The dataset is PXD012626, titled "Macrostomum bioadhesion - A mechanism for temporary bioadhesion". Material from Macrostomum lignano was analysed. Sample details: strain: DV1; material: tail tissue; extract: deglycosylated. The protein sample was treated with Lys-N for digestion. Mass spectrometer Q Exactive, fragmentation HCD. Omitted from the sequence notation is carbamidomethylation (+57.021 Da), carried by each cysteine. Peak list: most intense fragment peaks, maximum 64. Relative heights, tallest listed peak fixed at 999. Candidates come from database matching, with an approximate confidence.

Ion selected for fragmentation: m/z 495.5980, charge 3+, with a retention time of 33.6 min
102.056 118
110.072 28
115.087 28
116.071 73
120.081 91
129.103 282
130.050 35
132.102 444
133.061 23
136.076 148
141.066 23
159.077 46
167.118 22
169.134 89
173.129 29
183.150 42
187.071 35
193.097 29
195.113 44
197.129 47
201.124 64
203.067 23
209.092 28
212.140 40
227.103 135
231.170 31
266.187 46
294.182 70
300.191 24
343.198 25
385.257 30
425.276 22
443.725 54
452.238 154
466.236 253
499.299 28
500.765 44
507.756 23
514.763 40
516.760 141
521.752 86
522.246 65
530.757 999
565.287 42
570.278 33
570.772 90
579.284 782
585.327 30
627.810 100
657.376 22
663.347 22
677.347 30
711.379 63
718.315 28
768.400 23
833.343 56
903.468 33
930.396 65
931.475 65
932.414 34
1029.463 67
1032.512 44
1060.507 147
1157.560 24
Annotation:
| m/z | ion |
|---|---|
| 132.102 | y1 |
| 231.170 | y2 |
| 425.276 | y4 |
| 343.198 | b3 |
| 499.299 | b4 |
| 711.379 | b6 |
| 768.400 | b7 |
| 466.236 | b8++ |
| 1060.507 | b9 |
| 530.757 | b9++ |
| 1157.560 | b10 |
| 579.284 | b10++ |
| 627.810 | b11++ |
| 677.347 | b12++ |
| 521.752 | b9-H2O++ |
| 522.246 | b9-NH3++ |
| 570.278 | b10-H2O++ |
| 570.772 | b10-NH3++ |
| 1032.512 | a9 |
| 167.118 | int PP-CO |
| 169.134 | int PV-CO |
| 195.113 | int PP |
| 197.129 | int PV |
| 209.092 | int EP-H2O |
| 227.103 | int EP |
| 294.182 | int PPV |
| 102.056 | immonium E |
| 136.076 | immonium Y |
Ranked matches: {"KVDRPDGYEPPVL": 0.99}
PTMs: none
Calculated monoisotopic mass: 1483.7671 Da
Precursor mass error: +3.4 ppm
Share of listed intensity explained: 68%
Bond coverage: 9 of 12
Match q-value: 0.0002
Observed mass: 1483.772 Da
Residues the ladder does not order: K1-D3, P5-D6